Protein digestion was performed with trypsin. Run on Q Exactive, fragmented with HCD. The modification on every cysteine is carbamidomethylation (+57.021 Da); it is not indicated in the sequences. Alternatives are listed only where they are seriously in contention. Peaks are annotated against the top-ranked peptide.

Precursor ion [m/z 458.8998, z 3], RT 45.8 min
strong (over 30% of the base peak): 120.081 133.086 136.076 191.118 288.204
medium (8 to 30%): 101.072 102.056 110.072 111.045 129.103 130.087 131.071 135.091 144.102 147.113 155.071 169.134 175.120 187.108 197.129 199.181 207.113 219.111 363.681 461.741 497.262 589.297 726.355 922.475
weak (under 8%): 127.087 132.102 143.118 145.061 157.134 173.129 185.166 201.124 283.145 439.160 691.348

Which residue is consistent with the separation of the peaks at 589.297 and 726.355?
Between the peaks lies a gap of 137.058, matching histidine (H), for which the residue mass is 137.059.

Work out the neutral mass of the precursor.
1373.678 Da, which is the difference m/z − 1.00728 multiplied by 3.

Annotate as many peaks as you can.
175.120 y1, 288.204 y2, 589.297 y5, 726.355 y6, 363.681 y6^2, 922.475 y8, 461.741 y8^2, 497.262 y9^2, 219.111 b2, 191.118 a2, 169.134 int PV-CO, 197.129 int PV, 439.160 int HADD, 110.072 imm. H, 120.081 imm. F, 136.076 imm. Y

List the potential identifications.
AFYAPVHADDLR
Estimated confidence: 99%

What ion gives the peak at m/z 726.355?
The ion y6 gives the peak at m/z 726.355; it corresponds to the last 6 residues (HADDLR), charge 1+.

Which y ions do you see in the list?
y1, y2, y5, y6, y8 and y9.

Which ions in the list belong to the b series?
b2.

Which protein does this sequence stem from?
Solute carrier family 12 member 2 (SLC12A2, P55011), residues 853 to 864.